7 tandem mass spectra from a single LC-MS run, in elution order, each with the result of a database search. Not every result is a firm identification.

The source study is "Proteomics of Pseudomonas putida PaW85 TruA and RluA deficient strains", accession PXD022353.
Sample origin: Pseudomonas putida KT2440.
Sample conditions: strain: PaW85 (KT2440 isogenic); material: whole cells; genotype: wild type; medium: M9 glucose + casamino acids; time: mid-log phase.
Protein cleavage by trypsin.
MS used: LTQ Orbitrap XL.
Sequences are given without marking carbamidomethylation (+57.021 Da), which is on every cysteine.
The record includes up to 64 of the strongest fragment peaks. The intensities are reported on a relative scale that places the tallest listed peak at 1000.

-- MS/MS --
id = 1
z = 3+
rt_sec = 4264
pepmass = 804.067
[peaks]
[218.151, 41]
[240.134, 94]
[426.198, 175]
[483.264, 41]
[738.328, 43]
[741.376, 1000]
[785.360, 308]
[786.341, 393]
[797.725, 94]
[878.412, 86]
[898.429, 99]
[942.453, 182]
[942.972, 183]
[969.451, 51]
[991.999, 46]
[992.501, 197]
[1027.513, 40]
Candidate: ADPAAVKVSDEEVKAHYDQHAK isolated at M+2, probable
Calculated monoisotopic mass: 2407.1768 Da; Explained intensity: 80%
Interpreted peaks: [(741.376, "y20+++"), (785.360, "y13++"), (992.501, "y17++ M+1"), (942.453, "y16++"), (426.198, "b5+"), (898.429, "y7+"), (797.725, "parent-NH3+++"), (240.134, "internal PAA"), (878.412, "y15++"), (969.451, "y8+"), (991.999, "y17++"), (483.264, "y4+"), (218.151, "y2+"), (1027.513, "b19++")]

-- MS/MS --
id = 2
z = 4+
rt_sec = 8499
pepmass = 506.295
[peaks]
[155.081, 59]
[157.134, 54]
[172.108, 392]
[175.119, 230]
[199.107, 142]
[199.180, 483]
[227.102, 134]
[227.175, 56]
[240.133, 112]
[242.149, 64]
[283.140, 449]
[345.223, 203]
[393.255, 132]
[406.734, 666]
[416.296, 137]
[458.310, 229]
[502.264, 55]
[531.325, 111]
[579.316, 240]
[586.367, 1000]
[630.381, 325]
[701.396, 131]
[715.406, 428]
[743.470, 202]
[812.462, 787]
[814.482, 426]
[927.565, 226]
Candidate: LIAKPGYALPGQPEGALIGR isolated at M+1, probable
Calculated monoisotopic mass: 2020.1469 Da; Explained intensity: 75%
Interpreted peaks: [(586.367, "y6+"), (812.462, "y8+"), (406.734, "y8++"), (199.180, "a2+"), (283.140, "internal PGQ"), (715.406, "y7+"), (814.482, "b8+"), (175.119, "y1+"), (458.310, "y4+"), (927.565, "b9+"), (345.223, "y3+"), (199.107, "internal PE-CO"), (227.102, "internal PE"), (242.149, "internal GAL"), (155.081, "internal PG"), (227.175, "b2+"), (502.264, "internal PGYAL")]

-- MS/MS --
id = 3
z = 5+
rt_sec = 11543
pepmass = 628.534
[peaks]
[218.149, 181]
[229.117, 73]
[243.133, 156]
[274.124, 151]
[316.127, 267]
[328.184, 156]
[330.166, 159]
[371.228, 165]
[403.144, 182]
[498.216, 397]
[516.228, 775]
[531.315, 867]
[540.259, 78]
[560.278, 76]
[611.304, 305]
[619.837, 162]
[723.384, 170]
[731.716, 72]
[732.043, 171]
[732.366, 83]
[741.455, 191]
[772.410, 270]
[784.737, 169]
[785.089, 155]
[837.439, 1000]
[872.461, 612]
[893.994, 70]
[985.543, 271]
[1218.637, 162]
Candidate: EIWEIDPAKHEQGLVVHTAGWPLDVVAK isolated at M+1, uncertain
Interpreted peaks: [(531.315, "y5+"), (741.455, "y7+"), (218.149, "y2+"), (371.228, "y7++"), (328.184, "internal LDV"), (243.133, "b2+")]

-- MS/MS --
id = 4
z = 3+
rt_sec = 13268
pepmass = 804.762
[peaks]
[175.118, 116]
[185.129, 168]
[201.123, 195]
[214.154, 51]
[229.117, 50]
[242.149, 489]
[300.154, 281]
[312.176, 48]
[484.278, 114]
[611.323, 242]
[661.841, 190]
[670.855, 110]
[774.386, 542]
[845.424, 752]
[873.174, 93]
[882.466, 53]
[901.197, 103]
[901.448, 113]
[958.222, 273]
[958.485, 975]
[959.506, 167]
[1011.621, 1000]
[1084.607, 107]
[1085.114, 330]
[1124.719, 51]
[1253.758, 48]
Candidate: QIVFTHGATSALNLLAYGLEHR isolated at M+1, uncertain; QIVFTHGATSALN(+0.98)LLAYGLEHR, uncertain
The extra dalton could be deamidation or an isotope peak.
Interpreted peaks (best match): [(845.424, "y7+"), (774.386, "y6+"), (242.149, "b2+"), (300.154, "internal GLE"), (611.323, "y5+"), (661.841, "b13-H2O++"), (175.118, "y1+"), (670.855, "b13++"), (214.154, "a2+"), (312.176, "y2+")]

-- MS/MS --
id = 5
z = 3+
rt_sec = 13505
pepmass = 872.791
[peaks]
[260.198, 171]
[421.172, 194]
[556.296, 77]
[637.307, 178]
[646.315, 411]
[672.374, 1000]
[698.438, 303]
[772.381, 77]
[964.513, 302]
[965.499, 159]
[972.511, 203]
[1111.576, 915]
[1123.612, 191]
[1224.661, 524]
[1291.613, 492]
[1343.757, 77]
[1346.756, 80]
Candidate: QTDRGTLVTFGDVLFDFNKAELK isolated at M+2, probable
Calculated monoisotopic mass: 2613.3439 Da; Explained intensity: 66%
Interpreted peaks: [(1111.576, "y9+"), (1224.661, "y10+"), (1291.613, "b12+"), (646.315, "b12++"), (964.513, "y8+"), (972.511, "b9+"), (421.172, "internal TFGD"), (637.307, "b12-H2O++"), (260.198, "y2+"), (556.296, "y9++"), (772.381, "b7+")]

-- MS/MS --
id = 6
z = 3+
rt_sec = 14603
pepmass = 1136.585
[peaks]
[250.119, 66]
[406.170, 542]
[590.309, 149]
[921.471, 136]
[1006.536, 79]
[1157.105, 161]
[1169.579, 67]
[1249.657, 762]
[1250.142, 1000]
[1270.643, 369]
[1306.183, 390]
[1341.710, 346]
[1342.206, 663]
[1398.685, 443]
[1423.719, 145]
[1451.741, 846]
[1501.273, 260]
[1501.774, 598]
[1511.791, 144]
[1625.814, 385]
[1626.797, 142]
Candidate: NYQVGYALGQGQSLEEAVNRLGEVAEGVNTLK isolated at M+1, outside chance; NYQVGYALGQGQSLEEAVNRLGEVAEGVNTIK isolated at M+1, outside chance
The I/L forms fit the peaks equally well.
Interpreted peaks (best match): [(1451.741, "y28++"), (1249.657, "y24++"), (1342.206, "y26++ M+1"), (1501.774, "y29++ M+1"), (406.170, "b3+"), (1306.183, "y25++"), (1341.710, "y26++"), (1501.273, "y29++"), (1157.105, "y22++"), (250.119, "a2+")]

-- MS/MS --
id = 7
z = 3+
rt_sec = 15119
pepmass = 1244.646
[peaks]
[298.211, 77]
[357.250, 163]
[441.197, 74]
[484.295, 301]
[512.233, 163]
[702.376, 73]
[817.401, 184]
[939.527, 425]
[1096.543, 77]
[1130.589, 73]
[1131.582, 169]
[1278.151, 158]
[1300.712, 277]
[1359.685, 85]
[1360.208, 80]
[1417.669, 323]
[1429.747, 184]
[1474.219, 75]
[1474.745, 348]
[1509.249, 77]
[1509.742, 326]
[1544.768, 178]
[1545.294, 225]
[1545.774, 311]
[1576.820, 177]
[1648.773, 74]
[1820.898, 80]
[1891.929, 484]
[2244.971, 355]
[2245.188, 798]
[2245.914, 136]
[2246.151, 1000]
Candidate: QTLDALAALDYPDYEVLVIDNNTKDPAVWEPLK isolated at M+2, uncertain
Interpreted peaks: [(1891.929, "b17+"), (939.527, "y8+"), (1509.742, "y26++ M+1"), (1544.768, "y27++"), (512.233, "b5-NH3+"), (357.250, "y3+"), (1278.151, "y22++"), (1359.685, "y23++"), (1509.249, "y26++"), (441.197, "b4-NH3+")]